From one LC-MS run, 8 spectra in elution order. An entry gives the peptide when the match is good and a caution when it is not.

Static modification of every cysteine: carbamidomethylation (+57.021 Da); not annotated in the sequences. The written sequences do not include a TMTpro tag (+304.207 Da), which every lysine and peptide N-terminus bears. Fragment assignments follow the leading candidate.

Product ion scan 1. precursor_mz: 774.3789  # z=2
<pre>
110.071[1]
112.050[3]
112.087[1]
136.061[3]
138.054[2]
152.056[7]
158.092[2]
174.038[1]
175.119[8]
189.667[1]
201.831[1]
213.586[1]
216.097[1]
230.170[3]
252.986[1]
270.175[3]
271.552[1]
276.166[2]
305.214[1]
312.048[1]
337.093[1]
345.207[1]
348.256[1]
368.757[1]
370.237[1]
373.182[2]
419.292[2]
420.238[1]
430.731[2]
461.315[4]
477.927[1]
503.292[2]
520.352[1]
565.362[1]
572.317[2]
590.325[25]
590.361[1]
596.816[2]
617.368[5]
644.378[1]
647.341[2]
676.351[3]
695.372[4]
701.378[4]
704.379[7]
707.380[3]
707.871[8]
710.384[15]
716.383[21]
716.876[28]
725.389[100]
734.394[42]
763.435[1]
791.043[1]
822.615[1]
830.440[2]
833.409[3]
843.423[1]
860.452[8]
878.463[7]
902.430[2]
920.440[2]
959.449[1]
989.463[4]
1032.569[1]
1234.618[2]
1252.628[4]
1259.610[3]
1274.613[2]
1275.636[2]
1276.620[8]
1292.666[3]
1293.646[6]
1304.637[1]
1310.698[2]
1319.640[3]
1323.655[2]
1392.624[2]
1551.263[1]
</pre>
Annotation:
112.087	imm. R-NH3
158.092	y1-NH3+
175.119	y1+
216.097	internal SQ
276.166	y2+
305.214	cleaved tag
373.182	y3-NH3+
430.731	b5-H3PO4++
461.315	b1+
503.292	y4+
572.317	y5-H2O+
590.325	y5+
617.368	b3-H3PO4+
725.389	p-H3PO4++
833.409	y7+
860.452	b5-H3PO4+
902.430	y8-H2O+
920.440	y8+
989.463	y9-H3PO4+
Match: RS[+79.9663]SQDSLNTR, fair; alternatively RSS[+79.9663]QDSLNTR, speculative
Same sequence; the site is what is uncertain.

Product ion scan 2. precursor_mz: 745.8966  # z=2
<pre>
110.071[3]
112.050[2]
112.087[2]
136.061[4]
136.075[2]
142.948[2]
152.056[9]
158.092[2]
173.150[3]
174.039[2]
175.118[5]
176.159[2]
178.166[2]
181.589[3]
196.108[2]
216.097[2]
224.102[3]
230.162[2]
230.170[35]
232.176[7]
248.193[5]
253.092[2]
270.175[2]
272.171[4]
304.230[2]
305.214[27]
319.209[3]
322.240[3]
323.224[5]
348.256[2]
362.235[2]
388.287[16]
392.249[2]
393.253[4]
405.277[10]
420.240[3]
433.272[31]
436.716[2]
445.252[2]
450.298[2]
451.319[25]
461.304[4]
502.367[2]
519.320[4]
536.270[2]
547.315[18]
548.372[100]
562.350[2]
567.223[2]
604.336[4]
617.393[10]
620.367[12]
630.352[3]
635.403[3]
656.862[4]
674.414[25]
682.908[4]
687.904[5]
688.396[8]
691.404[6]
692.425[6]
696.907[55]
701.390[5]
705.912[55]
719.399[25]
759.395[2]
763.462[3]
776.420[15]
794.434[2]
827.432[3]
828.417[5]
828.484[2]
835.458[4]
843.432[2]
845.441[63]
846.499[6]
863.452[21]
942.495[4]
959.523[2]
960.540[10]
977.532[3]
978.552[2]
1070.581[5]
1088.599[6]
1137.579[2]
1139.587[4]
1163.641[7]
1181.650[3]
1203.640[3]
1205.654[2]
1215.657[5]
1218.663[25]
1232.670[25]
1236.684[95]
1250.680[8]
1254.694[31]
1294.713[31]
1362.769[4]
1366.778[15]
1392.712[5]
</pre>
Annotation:
216.097	internal NT
305.214	cleaved tag
405.277	a1+
433.272	b1+
451.319	y1+
519.320	a2+
547.315	b2+
548.372	y2+
617.393	y3-H3PO4+
620.367	a3+
630.352	b3-H2O+
674.414	y4-H3PO4+
691.404	a4+
696.907	p-H3PO4++
701.390	b4-H2O+
719.399	b4+
759.395	b5-NH3+
776.420	b5+
843.432	y5+
845.441	b6-H3PO4+
846.499	y6-H3PO4+
942.495	b7-H3PO4+
960.540	y7-H3PO4+
Match: QNTAGS[+79.9663]PK, firm

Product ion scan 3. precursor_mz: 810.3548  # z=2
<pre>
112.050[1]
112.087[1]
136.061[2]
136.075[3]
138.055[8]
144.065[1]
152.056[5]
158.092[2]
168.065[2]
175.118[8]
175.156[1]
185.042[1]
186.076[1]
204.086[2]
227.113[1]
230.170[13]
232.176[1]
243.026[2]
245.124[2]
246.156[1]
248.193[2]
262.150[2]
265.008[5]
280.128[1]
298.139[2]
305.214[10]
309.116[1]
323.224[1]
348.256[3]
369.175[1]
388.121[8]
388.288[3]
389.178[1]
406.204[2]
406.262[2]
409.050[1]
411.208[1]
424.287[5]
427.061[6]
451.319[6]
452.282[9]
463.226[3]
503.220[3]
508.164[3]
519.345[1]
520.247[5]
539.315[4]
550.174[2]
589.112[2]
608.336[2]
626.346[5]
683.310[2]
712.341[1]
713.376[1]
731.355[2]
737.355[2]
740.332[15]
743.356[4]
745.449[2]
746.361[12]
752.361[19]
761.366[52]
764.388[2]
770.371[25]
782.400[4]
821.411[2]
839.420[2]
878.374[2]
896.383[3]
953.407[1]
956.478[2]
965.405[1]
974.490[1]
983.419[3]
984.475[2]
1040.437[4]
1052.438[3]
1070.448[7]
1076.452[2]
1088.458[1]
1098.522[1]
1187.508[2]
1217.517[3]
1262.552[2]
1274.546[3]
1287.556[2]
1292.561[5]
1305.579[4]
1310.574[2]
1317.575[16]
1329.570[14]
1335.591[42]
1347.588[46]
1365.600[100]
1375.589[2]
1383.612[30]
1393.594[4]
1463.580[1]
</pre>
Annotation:
112.087	imm. R-NH3
136.075	imm. Y
158.092	y1-NH3+
175.118	y1+
245.124	y2-NH3+
262.150	y2+
305.214	cleaved tag
389.178	y4-NH3+
406.204	y4+
424.287	a1+
452.282	b1+
463.226	y5+
503.220	y6-NH3+
520.247	y6+
539.315	b2+
608.336	b3-H2O+
626.346	b3+
683.310	y7+
713.376	b4+
740.332	y8+
761.366	p-H3PO4++
782.400	b5-H3PO4+
839.420	b6-H3PO4+
896.383	y10-H3PO4+
983.419	y11-H3PO4+
1070.448	y12-H3PO4+
Match: FSSSS[+79.9663]GYGGGSSR, good

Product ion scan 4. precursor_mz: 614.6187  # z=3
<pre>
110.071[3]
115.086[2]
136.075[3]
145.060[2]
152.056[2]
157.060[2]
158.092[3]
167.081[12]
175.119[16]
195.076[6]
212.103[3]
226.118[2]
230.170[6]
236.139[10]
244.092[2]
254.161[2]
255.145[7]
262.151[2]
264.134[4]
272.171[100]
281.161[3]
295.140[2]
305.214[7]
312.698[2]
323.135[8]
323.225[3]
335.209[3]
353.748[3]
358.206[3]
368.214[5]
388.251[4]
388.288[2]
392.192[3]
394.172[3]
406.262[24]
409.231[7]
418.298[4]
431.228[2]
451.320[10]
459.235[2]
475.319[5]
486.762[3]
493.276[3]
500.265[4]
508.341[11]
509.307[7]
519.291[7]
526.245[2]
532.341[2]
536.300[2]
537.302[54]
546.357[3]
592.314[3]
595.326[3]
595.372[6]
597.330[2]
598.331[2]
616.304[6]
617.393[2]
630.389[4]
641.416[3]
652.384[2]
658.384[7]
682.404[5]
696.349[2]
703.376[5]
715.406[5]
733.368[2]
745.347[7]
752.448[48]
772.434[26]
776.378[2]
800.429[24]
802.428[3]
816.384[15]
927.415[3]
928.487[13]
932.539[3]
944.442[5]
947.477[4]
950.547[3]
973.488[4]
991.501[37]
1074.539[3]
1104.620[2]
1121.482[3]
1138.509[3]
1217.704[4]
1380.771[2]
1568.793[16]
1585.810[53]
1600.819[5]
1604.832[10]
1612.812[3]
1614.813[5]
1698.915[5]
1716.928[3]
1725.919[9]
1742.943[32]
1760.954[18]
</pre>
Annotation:
158.092	y1-NH3+
175.119	y1+
254.161	y2-H2O+
255.145	y2-NH3+
272.171	y2+
305.214	cleaved tag
406.262	b1+
509.307	a2+
519.291	b2-H2O+
537.302	b2+
616.304	y5+
703.376	b4-H3PO4+
745.347	y6+
800.429	b5-H3PO4+
816.384	y7+
927.415	y8-NH3+
928.487	b6-H3PO4+
944.442	y8+
Match: TMPS[+79.9663]PQAETQDPR, firm

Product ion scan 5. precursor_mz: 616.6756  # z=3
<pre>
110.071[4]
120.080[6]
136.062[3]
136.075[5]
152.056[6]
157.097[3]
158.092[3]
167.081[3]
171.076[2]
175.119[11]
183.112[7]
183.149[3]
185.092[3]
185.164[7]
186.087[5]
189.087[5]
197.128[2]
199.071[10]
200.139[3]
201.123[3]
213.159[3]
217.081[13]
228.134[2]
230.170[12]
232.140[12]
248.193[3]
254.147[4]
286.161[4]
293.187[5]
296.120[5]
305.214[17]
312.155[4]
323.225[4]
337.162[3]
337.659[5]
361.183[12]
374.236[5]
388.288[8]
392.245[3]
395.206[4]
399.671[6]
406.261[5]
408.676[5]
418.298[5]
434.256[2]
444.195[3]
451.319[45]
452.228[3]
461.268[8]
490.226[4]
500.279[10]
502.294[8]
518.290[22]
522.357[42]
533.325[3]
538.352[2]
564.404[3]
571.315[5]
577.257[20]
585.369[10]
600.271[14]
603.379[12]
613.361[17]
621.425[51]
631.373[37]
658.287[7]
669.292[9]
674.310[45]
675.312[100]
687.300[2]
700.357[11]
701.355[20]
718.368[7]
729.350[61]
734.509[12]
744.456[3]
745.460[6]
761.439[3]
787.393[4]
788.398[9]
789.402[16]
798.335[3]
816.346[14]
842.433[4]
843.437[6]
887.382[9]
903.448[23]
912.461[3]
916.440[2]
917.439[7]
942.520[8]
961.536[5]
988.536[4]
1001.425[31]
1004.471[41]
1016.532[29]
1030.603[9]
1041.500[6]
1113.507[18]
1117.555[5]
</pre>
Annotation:
305.214	cleaved tag
451.319	y1+
502.294	b3-H3PO4+
522.357	y2+
600.271	b3+
621.425	y3+
669.292	b4-H2O+
687.300	b4+
718.368	b5-H3PO4+
734.509	y4+
789.402	b6-H3PO4+
798.335	b5-H2O+
816.346	b5+
887.382	b6+
903.448	b7-H3PO4+
1001.425	b7+
1016.532	b8-H3PO4+
Match: S[+79.9663]GASEANLIVAK, firm

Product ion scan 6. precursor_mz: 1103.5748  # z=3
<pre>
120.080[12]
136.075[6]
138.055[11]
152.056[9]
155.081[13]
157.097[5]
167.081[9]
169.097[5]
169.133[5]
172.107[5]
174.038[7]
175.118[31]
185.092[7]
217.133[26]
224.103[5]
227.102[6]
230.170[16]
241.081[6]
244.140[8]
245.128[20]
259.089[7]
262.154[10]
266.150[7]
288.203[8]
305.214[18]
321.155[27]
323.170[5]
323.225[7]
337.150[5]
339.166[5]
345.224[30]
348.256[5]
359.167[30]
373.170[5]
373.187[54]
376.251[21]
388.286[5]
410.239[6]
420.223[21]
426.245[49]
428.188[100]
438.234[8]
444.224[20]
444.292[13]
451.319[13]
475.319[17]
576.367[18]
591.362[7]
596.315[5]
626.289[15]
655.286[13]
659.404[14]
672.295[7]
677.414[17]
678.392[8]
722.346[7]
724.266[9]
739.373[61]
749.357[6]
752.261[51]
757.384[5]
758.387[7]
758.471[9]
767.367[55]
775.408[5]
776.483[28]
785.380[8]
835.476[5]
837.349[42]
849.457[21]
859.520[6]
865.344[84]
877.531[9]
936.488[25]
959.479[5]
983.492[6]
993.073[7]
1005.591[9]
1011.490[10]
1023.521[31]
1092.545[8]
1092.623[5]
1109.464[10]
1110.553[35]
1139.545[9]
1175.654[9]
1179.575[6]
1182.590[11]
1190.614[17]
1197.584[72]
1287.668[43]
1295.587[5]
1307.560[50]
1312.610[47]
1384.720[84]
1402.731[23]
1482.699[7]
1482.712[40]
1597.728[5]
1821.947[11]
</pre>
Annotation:
175.118	y1+
305.214	cleaved tag
339.166	internal PGPS
348.256	a1+
376.251	b1+
426.245	y4+
438.234	internal PGPSV
475.319	b2+
576.367	b3+
659.404	b4-H2O+
677.414	b4+
758.471	b5-H2O+
776.483	b5+
835.476	y8-H3PO4+
859.520	b6-H2O+
877.531	b6+
1005.591	b7+
1092.623	b8+
1175.654	b9-H2O+
1190.614	y11-H3PO4+
1287.668	y12-H3PO4+
1384.720	y13-H3PO4+
1482.699	y13+
1821.947	y18-H3PO4+
Match: AVTTVTQSTPVPGPSVPPPEELQVS[+79.9663]PGPR, firm

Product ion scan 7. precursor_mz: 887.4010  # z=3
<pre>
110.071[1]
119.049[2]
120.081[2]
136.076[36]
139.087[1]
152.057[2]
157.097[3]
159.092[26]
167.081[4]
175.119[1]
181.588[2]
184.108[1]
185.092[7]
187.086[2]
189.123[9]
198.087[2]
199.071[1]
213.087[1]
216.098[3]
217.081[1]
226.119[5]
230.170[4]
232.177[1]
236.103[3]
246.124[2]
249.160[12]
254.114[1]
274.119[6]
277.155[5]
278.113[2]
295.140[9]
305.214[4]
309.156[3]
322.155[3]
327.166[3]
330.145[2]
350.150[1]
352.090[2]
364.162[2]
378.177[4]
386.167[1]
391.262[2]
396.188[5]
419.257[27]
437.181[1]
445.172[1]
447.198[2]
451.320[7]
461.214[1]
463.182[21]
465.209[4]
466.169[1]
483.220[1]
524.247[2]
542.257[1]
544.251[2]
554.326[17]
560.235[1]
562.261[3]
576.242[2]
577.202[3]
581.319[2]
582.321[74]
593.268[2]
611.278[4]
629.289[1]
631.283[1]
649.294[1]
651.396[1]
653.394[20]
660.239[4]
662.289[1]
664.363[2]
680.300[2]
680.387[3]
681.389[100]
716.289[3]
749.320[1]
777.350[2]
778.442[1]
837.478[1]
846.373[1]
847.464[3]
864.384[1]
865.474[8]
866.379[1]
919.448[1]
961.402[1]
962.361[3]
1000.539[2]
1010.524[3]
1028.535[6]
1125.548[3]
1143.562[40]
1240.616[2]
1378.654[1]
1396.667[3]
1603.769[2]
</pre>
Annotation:
136.076	imm. Y
157.097	internal PS-CO
159.092	imm. W
167.081	internal PS-H2O
185.092	internal PS
189.123	y2+
198.087	internal SQ-H2O
213.087	internal DP
216.098	internal SQ
226.119	internal PQ
246.124	internal SW-CO
249.160	internal YL-CO
274.119	internal SW
277.155	internal YL
305.214	cleaved tag
309.156	internal PQT-H2O
322.155	internal WY-CO
327.166	internal PQT
350.150	internal WY
352.090	internal PSS[+79.9663]
391.262	a1+
419.257	b1+
437.181	internal SWY
463.182	internal PSYD
542.257	internal PQTSQ
554.326	a2+
560.235	internal PSYDP
577.202	internal PSS[+79.9663]PQ
582.321	b2+
629.289	internal PQTSQS
653.394	a3+
664.363	b3-NH3+
681.389	b3+
778.442	b4+
837.478	a5+
847.464	b5-H2O+
865.474	b5+
1000.539	a6+
1010.524	b6-H2O+
1028.535	b6+
1125.548	b7-H2O+
1143.562	b7+
1240.616	b8+
1396.667	b10-H3PO4+
Match: NYVPSYDPSS[+79.9663]PQTSQSWYLG, tentative; alternatively NYVPSYDPSSPQTSQS[+79.9663]WYLG, speculative; alternatively NYVPSYDPSSPQTS[+79.9663]QSWYLG, speculative; alternatively NYVPSYDPS[+79.9663]SPQTSQSWYLG, speculative
Same sequence; the site is what is uncertain.

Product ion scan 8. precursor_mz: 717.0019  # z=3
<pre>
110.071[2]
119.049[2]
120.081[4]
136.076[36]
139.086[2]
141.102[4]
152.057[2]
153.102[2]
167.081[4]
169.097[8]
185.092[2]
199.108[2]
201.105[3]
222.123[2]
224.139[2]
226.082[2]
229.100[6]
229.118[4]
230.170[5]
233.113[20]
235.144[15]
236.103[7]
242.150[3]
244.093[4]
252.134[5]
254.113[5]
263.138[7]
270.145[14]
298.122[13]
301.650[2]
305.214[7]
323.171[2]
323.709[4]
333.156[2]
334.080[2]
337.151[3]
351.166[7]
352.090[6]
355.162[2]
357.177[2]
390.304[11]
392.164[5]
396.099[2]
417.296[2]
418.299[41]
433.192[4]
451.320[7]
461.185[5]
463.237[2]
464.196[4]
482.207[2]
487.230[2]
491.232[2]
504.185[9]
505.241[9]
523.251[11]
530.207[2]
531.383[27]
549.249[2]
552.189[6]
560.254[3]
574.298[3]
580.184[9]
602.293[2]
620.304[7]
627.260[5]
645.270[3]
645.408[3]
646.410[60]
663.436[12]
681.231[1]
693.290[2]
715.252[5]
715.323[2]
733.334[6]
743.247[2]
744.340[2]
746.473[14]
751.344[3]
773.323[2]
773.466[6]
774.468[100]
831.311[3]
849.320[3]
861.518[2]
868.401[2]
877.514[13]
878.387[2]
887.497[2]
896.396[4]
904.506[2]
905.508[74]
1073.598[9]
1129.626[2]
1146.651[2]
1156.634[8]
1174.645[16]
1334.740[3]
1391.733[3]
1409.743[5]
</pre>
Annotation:
136.076	imm. Y
141.102	internal PA-CO
167.081	internal PS-H2O
169.097	internal PA
185.092	internal PS
199.108	internal TP
201.105	internal MP-CO
229.100	internal MP
229.118	internal LD
233.113	y2+
235.144	internal YV-CO
244.093	internal DQ
252.134	internal PAT-H2O
263.138	internal YV
270.145	internal PAT
305.214	cleaved tag
334.080	internal PSS[+79.9663]-H2O
352.090	internal PSS[+79.9663]
357.177	internal LDQ
390.304	a1+
392.164	internal PMY
396.099	internal S[+79.9663]PM
418.299	b1+
491.232	internal PMYV
531.383	b2+
580.184	internal PSS[+79.9663]PM
646.410	b3+
693.290	y6-H3PO4+
743.247	internal PSS[+79.9663]PMY
746.473	a4+
774.468	b4+
877.514	a5+
887.497	b5-H2O+
905.508	b5+
1073.598	b7+
1146.651	a8+
1156.634	b8-H2O+
1174.645	b8+
Match: ILDQMPATPSS[+79.9663]PMYVD, fair; alternatively ILDQMPATPS[+79.9663]SPMYVD, speculative
Same sequence; the site is what is uncertain.

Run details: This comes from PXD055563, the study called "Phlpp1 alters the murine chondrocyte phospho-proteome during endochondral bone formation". The sample derives from Mus musculus. The sample: material: chondrocytes; extract: phosphopeptide enriched (Fe-NTA); fraction: 09. Digested with trypsin. Instrument: Orbitrap Fusion Lumos.